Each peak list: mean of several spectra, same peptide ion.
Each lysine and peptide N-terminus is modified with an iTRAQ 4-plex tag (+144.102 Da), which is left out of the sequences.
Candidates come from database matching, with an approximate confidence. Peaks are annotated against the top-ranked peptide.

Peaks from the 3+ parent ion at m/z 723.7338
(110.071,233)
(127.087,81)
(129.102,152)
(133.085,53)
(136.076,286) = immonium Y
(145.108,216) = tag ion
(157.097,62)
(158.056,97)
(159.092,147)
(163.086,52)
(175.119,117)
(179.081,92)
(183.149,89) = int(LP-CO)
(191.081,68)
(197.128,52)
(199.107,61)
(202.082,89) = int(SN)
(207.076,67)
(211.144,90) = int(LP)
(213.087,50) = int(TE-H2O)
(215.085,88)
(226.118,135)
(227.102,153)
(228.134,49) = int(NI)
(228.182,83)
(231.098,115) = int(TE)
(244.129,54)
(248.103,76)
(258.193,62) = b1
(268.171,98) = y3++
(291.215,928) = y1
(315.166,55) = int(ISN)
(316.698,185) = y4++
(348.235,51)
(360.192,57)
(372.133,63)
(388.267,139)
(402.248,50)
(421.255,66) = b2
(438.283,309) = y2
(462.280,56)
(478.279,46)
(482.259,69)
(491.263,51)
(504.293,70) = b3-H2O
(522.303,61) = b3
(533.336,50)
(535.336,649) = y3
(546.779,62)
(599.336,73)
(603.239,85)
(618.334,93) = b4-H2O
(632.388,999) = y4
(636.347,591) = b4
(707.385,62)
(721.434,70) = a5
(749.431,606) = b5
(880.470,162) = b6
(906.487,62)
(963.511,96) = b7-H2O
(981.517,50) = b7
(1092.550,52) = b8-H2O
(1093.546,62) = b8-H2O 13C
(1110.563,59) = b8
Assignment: IYTNIMTEISNLPPFK
Certainty: confident
Mods: only the fixed ones | Molecular formula: C95[13C]6H161N21[15N]2O27S | Calculated monoisotopic mass: 2168.1795 Da | Intensity explained: 69% | Bond coverage: 12 of 15 | Order not fixed by the main ion series: I9-L12

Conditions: Taxon: Plasmodium falciparum. Acquired with HCD fragmentation.